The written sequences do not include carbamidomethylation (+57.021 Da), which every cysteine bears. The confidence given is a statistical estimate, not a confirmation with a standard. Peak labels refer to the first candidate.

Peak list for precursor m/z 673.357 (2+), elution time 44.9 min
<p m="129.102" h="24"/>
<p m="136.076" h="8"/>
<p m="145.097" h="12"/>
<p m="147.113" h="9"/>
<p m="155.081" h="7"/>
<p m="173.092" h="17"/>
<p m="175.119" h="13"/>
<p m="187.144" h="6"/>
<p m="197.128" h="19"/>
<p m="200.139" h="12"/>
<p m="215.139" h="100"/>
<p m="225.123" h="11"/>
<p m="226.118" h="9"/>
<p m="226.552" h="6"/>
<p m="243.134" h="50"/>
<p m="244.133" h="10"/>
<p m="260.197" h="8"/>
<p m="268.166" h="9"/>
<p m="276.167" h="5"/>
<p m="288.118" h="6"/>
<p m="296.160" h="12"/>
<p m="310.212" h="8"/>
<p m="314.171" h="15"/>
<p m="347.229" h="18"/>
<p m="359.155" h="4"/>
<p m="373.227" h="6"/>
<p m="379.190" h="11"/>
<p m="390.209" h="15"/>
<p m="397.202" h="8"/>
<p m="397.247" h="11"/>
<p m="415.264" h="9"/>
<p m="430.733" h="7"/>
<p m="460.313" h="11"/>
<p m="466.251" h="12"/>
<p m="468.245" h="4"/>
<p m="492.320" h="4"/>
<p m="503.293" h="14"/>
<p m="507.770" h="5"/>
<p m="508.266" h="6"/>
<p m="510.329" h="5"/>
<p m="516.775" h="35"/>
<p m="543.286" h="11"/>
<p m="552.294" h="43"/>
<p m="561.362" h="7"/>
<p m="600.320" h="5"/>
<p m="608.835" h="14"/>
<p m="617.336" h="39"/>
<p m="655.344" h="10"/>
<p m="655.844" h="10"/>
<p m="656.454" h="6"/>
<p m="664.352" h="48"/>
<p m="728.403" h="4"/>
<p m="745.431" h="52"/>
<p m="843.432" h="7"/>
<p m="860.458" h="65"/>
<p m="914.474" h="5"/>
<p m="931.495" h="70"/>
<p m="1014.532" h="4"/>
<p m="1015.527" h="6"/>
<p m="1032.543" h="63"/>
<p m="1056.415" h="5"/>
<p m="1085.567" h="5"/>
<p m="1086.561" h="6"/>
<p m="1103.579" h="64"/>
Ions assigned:
mz,ion
175.119,y1
276.167,y2
390.209,y3
503.293,y4
617.336,y5
745.431,y6
860.458,y7
430.733,y7^2+
931.495,y8
466.251,y8^2+
1032.543,y9
516.775,y9^2+
1103.579,y10
552.294,y10^2+
608.835,y11^2+
243.134,b2
314.171,b3
728.403,y6-NH3
914.474,y8-NH3
1014.532,y9-H2O
507.770,y9-H2O^2+
508.266,y9-NH3^2+
1085.567,y10-H2O
1086.561,y10-NH3
543.286,y10-H2O^2+
225.123,b2-H2O
296.160,b3-H2O
468.245,b5-H2O
215.139,a2
664.352,prec-H2O^2+
145.097,int. AT-CO
155.081,int. AT-H2O
173.092,int. AT
288.118,int. TAD
359.155,int. ATAD
Best hit: ELATADKNINTR
Conf.: very high, 99%
PTMs: none; Elemental formula: C55H96N18O21; Monoisotopic mass: 1344.6997 Da; Explained intensity: 76%; Protein match: S-layer protein (Ferpe_1133, H9UCJ1); Position in protein: 118-129; Precursor neutral mass: 1344.699 Da; Peptide ends: one end was not made by the enzyme

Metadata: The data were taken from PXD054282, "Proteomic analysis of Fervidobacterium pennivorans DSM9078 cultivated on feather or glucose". Species: Fervidobacterium pennivorans DSM 9078. Experimental condition: strain: DSM 9078; genome: CP003260. Proteins were digested with trypsin. Spectra from Orbitrap Exploris 480.